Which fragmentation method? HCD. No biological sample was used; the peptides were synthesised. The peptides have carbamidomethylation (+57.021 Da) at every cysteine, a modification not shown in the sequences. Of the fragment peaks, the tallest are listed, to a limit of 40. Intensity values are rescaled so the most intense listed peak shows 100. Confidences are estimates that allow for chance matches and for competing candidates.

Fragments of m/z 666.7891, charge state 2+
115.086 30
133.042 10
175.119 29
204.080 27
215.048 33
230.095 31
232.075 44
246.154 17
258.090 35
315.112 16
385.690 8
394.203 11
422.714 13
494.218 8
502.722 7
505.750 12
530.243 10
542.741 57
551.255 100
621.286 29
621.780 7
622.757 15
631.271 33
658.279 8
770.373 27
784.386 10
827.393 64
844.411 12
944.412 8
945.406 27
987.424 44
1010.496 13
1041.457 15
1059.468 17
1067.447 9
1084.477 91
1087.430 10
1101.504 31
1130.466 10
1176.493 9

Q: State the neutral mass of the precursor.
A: 1331.564 Da. Working: subtract the proton mass 1.00728 from the m/z, then multiply by 2.

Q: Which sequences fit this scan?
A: ACPCGPCQRAR
Confidence: 99%
Close rivals: n/a

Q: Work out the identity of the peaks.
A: Imm-C(cam) at 133.042, y1 at 175.119, a2 at 204.080, CP-CO internal at 230.095, b2 at 232.075, y2 at 246.154, CP internal at 258.090, PCG internal at 315.112, y6-NH3++ at 385.690, y6++ at 394.203, y7++ at 422.714, y8-NH3++ at 494.218, y8++ at 502.722, y9-NH3++ at 542.741, y9++ at 551.255, y10-NH3++ at 622.757, y10++ at 631.271, precursor-NH3++ at 658.279, y6-NH3 at 770.373, y7-NH3 at 827.393, y7 at 844.411, y8-NH3 at 987.424, y9-NH3 at 1084.477, b9 at 1087.430, y9 at 1101.504

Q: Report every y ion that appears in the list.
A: y1, y2, y6, y7, y8, y9 and y10.